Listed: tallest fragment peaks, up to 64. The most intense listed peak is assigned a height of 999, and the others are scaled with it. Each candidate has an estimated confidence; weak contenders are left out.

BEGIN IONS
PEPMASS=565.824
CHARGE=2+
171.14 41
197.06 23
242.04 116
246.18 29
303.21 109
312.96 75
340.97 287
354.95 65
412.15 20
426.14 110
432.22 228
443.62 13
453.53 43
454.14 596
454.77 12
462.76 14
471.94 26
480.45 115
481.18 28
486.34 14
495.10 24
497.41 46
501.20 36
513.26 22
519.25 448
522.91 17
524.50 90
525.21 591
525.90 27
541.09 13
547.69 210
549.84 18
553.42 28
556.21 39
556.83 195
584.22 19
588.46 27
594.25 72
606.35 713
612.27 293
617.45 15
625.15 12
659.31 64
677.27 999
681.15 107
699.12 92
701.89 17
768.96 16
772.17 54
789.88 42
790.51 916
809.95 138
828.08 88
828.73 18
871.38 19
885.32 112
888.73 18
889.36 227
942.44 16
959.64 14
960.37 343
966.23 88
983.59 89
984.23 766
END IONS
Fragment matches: 171.14 -> b2, 242.04 -> b3, 246.18 -> y2, 303.21 -> y3, 312.96 -> a4, 340.97 -> b4, 426.14 -> a5, 432.22 -> y4, 454.14 -> b5, 501.20 -> y5-H2O, 519.25 -> y5, 525.21 -> b6, 556.83 -> precursor-H2O^2, 594.25 -> b7-H2O, 606.35 -> y6, 612.27 -> b7, 659.31 -> y7-H2O, 677.27 -> y7, 681.15 -> b8-H2O, 699.12 -> b8, 772.17 -> y8-H2O, 790.51 -> y8, 885.32 -> b10, 889.36 -> y9, 960.37 -> y10, 966.23 -> b11-H2O, 984.23 -> b11
Top candidate: AVAVLASSEGVK
P(correct): 99%
Other contenders: none close
Formula: C49H87N13O17 | Calculated mass: 1129.6343 Da | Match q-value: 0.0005 | Observed mass: 1129.633 Da | Order not fixed by the main ion series: A1-V2

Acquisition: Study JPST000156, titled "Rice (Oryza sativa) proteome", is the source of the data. Sample: Oryza sativa. Conditions of this sample: material: undifferentiated cultured cells; extract: tryptic digest; fraction: SCX fraction 2. The digest was prepared with trypsin. Recorded on LTQ Orbitrap. Fragment m/z values are accurate only to about 0.5.